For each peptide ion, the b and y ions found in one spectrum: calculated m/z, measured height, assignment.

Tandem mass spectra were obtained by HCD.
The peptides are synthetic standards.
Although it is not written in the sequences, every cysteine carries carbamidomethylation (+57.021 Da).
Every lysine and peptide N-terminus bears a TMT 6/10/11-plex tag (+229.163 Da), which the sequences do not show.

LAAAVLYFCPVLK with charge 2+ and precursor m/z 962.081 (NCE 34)
343.254	43	b1+
376.276	54	y1+
414.291	45	b2+
485.328	45	b3+
489.360	41	y2+
556.366	89	b4+
588.428	3	y3+
655.434	100	b5+
685.481	86	y4+
768.518	97	b6+
845.512	48	y5+
931.581	45	b7+
992.580	44	y6+
1078.650	22	b8+
1155.643	49	y7+
1238.681	23	b9+
1268.727	45	y8+
1367.796	17	y9+
1434.802	8	b11+
1438.833	13	y10+
1509.870	10	y11+
1547.886	4	b12+
1580.907	10	y12+

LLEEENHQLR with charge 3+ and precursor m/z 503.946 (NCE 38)
175.119	55	y1+
277.164	56	y4++
288.203	48	y2+
334.185	12	y5++
343.254	84	b1+
398.707	3	y6++
416.262	95	y3+
456.338	88	b2+
463.228	3	y7++
527.749	2	y8++
547.788	16	b7++
553.320	57	y4+
585.381	100	b3+
611.817	3	b8++
667.363	39	y5+
668.359	12	b9++
714.424	65	b4+
796.406	15	y6+
843.466	35	b5+
925.449	10	y7+
957.509	24	b6+
1054.491	6	y8+
1167.575	2	y9+

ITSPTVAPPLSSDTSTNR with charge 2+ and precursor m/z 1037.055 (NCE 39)
175.119	20	y1+
289.162	6	y2+
343.254	92	b1+
390.210	4	y3+
444.302	71	b2+
477.242	9	y4+
531.334	61	b3+
578.289	100	y5+
587.789	10	y11++
628.387	2	b4+
693.316	6	y6+
729.434	48	b5+
780.348	4	y7+
828.503	57	b6+
867.380	10	y8+
899.540	68	b7+
980.464	3	y9+
1077.517	14	y10+
1174.570	81	y11+
1245.607	31	y12+
1344.675	8	y13+
1445.723	5	y14+
1495.821	2	b13+
1542.776	29	y15+
1629.808	11	y16+
1730.856	13	y17+

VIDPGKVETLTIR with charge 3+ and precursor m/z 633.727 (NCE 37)
175.119	14	y1+
288.203	1	y2+
329.239	12	b1+
442.323	5	b2+
534.845	7	b6++
557.350	55	b3+
584.379	3	b7++
594.879	2	y8++
603.382	5	y5+
623.390	2	y9++
648.900	6	b8++
671.916	100	y10++
699.424	7	b9++
729.430	3	y11++
732.425	2	y6+
755.966	5	b10++
785.972	5	y12++
806.490	5	b11++
831.493	3	y7+
863.032	3	b12++
1342.826	1	y10+

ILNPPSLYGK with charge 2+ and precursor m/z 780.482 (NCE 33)
343.254	74	b1+
376.276	10	y1+
433.297	25	y2+
447.268	3	y6++
456.338	56	b2+
495.795	34	y7++
570.381	100	b3+
596.361	20	y3+
667.434	7	b4+
709.445	7	y4+
796.477	8	y5+
851.519	2	b6+
893.529	22	y6+
964.603	2	b7+
990.582	72	y7+
1104.625	14	y8+
1127.666	2	b8+
1217.709	10	y9+

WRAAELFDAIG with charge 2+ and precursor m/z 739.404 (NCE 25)
189.123	7	y2+
260.160	2	y3+
422.237	3	b5++
478.779	2	b6++
552.314	7	b7++
609.827	99	b8++
645.346	98	b9++
701.888	100	b10++
843.467	2	b5+
956.552	2	b6+
1103.620	3	b7+
1218.647	5	b8+
1289.684	8	b9+

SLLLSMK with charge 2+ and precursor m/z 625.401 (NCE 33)
317.202	72	b1+
376.276	51	y1+
430.286	73	b2+
507.316	33	y2+
543.370	96	b3+
594.348	100	y3+
656.454	66	b4+
707.432	77	y4+
743.486	25	b5+
820.516	36	y5+
874.527	9	b6+
933.600	21	y6+

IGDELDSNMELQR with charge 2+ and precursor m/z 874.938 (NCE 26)
175.119	33	y1+
303.178	6	y2+
343.254	53	b1+
400.276	9	b2+
416.262	31	y3+
515.303	100	b3+
644.345	19	b4+
676.345	7	y5+
757.429	13	b5+
872.456	99	b6+
877.420	88	y7+
959.488	13	b7+
992.447	12	y8+
1073.531	14	b8+
1105.531	13	y9+
1204.572	8	b9+
1234.573	73	y10+
1333.614	30	b10+
1406.622	41	y12+
1446.698	7	b11+
1574.757	16	b12+

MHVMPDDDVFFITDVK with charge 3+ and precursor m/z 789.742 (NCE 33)
299.173	2	b3++
361.211	3	b1+
364.693	3	b4++
376.276	27	y1+
470.733	2	b6++
475.344	27	y2+
498.270	6	b2+
528.246	5	b7++
585.760	100	b8++
590.371	25	y3+
597.338	15	b3+
635.294	73	b9++
656.871	2	y9++
691.419	59	y4+
708.828	30	b10++
728.378	37	b4+
782.362	8	b11++
804.503	25	y5+
951.571	13	y6+
1055.485	2	b7+
1098.640	8	y7+
1170.512	8	b8+
1269.581	5	b9+
1416.649	2	b10+

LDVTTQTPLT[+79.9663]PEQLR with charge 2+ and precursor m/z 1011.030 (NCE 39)
175.119	26	y1+
288.203	5	y2+
343.254	31	b1+
416.262	17	y3+
458.281	100	b2+
557.350	25	b3+
642.357	73	y5+
658.397	18	b4+
759.445	12	b5+
887.504	20	b6+
988.551	20	b7+

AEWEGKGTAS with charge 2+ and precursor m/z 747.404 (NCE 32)
177.087	1	y2+
301.207	37	b1+
430.250	69	b2+
580.329	41	b6++
608.840	27	b7++
616.329	24	b3+
659.364	78	b8++
692.414	11	y5+
694.882	100	b9++
745.372	69	b4+
749.435	84	y6+
802.393	12	b5+
878.478	31	y7+
1064.557	49	y8+
1193.600	33	y9+

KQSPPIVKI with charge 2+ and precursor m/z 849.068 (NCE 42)
489.360	70	y2+
555.358	20	b6++
587.428	95	b1+
588.428	51	y3+
715.487	82	b2+
783.521	23	b8++
798.565	22	y5+
802.519	68	b3+
895.618	100	y6+
982.650	19	y7+
1109.708	27	b6+
1110.708	14	y8+
1208.777	15	b7+